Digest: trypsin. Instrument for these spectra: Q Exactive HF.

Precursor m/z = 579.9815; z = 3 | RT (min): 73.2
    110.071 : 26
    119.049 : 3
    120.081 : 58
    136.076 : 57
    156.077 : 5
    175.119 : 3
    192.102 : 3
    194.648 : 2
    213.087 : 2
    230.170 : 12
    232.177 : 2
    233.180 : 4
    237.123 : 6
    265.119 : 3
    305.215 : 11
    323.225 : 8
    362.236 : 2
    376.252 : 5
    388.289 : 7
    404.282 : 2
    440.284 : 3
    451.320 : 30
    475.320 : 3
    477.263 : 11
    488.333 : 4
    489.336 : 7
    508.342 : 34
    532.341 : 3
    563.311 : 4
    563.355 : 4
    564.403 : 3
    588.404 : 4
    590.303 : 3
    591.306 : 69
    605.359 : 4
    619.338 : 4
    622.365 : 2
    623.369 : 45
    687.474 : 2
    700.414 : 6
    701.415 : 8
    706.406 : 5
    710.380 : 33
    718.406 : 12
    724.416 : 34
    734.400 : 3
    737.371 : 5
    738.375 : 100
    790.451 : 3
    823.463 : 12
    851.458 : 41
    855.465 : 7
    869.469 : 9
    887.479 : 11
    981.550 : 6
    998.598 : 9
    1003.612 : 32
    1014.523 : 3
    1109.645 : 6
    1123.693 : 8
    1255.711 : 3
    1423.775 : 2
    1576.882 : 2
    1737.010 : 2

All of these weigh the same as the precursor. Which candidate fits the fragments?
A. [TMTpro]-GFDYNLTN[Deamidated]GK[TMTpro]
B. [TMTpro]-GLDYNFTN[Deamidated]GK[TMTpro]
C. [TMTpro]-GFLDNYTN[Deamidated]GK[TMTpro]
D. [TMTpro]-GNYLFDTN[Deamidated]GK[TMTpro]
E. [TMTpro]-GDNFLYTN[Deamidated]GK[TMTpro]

E, peptide [TMTpro]-GDNFLYTN[Deamidated]GK[TMTpro]. Number of matched b and y ions: 6 for A, 7 for B, 8 for C, 6 for D and 11 for E.

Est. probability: 99%
Ions assigned:
ion	m/z
y1	451.320
y2	508.342
y3	623.369
y4	724.416
y5	887.479
b1	362.236
b2	477.263
b3	591.306
b4	738.375
b5	851.458
b6	1014.523
y3-H2O	605.359
y4-H2O	706.406
y5-H2O	869.469
a3	563.311
a4	710.380
a5	823.463
internal YT-CO	237.123
internal YT	265.119
imm. F	120.081
imm. Y	136.076
whole tag	305.215